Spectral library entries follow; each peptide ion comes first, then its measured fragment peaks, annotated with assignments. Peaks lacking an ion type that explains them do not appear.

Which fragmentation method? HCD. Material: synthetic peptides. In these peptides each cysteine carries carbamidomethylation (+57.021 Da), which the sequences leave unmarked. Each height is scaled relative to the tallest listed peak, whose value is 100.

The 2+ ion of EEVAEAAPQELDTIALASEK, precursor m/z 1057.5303
129.10 8 y1-H2O
147.11 8 y1
171.11 7 internal VA
201.09 34 internal AE
226.12 13 internal PQ
241.08 8 b2-H2O
259.09 45 b2
272.12 29 internal AEA
300.15 18 internal EVA
340.15 26 b3-H2O
343.16 10 internal AEAA
355.16 16 internal PQE
358.16 25 b3
363.19 12 y3
371.19 8 internal QEL
411.19 25 b4-H2O
429.20 21 b4
434.22 19 y4
468.25 15 internal PQEL
540.23 13 b5-H2O
547.31 11 y5
558.24 12 b5
583.27 32 internal PQELD
611.27 8 b6-H2O
618.35 29 y6
629.28 18 b6
700.32 8 b7
707.88 18 y13++
731.43 6 y7
832.47 17 y8
947.50 15 y9
1060.59 11 y10
1189.62 10 y11
1396.72 8 y13-H2O
1414.74 100 y13
1485.79 21 y14
1556.82 10 y15
1557.82 13 y15 isotope
Est. probability: 99%